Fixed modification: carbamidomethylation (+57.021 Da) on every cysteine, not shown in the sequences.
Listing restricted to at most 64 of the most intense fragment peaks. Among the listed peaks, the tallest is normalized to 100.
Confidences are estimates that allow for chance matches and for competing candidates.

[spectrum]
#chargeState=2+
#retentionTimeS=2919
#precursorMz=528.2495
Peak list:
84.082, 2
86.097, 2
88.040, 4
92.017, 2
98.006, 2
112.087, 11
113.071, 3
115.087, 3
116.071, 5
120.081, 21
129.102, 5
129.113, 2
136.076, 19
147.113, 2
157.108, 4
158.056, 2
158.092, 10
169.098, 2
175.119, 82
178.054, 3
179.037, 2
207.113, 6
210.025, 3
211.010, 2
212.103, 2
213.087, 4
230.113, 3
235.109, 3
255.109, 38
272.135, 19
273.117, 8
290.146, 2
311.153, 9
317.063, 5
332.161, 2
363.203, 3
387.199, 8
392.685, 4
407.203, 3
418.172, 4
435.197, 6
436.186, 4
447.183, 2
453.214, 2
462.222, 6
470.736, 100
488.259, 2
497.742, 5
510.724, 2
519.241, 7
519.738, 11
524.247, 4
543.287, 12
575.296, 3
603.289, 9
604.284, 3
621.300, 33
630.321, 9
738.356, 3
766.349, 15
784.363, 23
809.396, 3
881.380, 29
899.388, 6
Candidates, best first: {"DRYPAYDR": "very high"}
Calculated mass: 1054.4832 Da
Intensity explained: 80%
Cleavages seen: 7 of 7
Order taken from the database: none
Annotation:
mz,ion
175.119,y1
290.146,y2
453.214,y3
524.247,y4
621.300,y5
311.153,y5^2+
784.363,y6
392.685,y6^2+
470.736,y7^2+
272.135,b2
435.197,b3
603.289,b5
766.349,b6
881.380,b7
157.108,y1-H2O
158.092,y1-NH3
273.117,y2-NH3
436.186,y3-NH3
462.222,y7-NH3^2+
255.109,b2-NH3
418.172,b3-NH3
88.040,a1
407.203,a3
575.296,a5
738.356,a6
519.241,parent-H2O^2+
519.738,parent-NH3^2+
169.098,internal PA
207.113,internal AY-CO
235.109,internal AY
332.161,internal YPA
488.259,internal RYPA
112.087,imm(R-NH3)
129.113,imm(R)
136.076,imm(Y)

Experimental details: Protein cleavage by trypsin. Source instrument: Q Exactive.